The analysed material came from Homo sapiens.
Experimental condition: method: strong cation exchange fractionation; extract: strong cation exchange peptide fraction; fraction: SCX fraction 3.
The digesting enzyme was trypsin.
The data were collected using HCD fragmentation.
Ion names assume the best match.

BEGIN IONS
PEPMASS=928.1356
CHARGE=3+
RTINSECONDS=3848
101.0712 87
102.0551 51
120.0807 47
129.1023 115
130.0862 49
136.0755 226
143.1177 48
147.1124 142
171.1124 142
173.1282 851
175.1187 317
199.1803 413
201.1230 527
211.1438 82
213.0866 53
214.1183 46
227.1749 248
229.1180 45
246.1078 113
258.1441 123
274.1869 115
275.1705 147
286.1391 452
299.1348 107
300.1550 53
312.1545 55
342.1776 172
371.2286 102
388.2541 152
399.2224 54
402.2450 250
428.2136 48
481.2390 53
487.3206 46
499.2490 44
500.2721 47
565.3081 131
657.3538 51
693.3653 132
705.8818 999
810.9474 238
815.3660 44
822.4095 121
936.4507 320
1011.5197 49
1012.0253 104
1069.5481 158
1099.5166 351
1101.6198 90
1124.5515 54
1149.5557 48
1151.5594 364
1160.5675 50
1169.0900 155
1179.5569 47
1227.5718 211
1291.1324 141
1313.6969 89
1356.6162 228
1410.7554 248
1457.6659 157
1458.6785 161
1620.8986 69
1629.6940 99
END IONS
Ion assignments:
147.1124 y1 +K
275.1705 y2 +Q
388.2541 y3 +I
487.3206 y4 +V
1101.6198 y10
1313.6969 y12 +PD
657.3538 y12++
1410.7554 y13 +P
705.8818 y13++
1620.8986 y15 +PL
810.9474 y15++
1011.5197 y19++
1291.1324 y25++
201.1230 b2 +SI
129.1023 y1-H2O
130.0862 y1-NH3
258.1441 y2-NH3
371.2286 y3-NH3
1124.5515 y21-NH3++
428.2136 b5-H2O
499.2490 b6-H2O
173.1282 a2
211.1438 int(PL)
213.0866 int(PD)
246.1078 int(SGT)
101.0712 immonium Q
102.0551 immonium E
1012.0253 y19++ isotope
First choice: SISGTAQDGNTEPLPPDSGDKNLVIQK isolated at M+1
Confidence: 85%
Theoretical neutral mass: 2780.3828 Da
Share of listed intensity explained: 46%
Bonds covered: 10 of 26
From protein: Transcriptional regulator Kaiso (ZBTB33, Q86T24)
Position in protein: 125-151
Species: Homo sapiens
Measured neutral mass: 2781.385 Da (M+1 peak)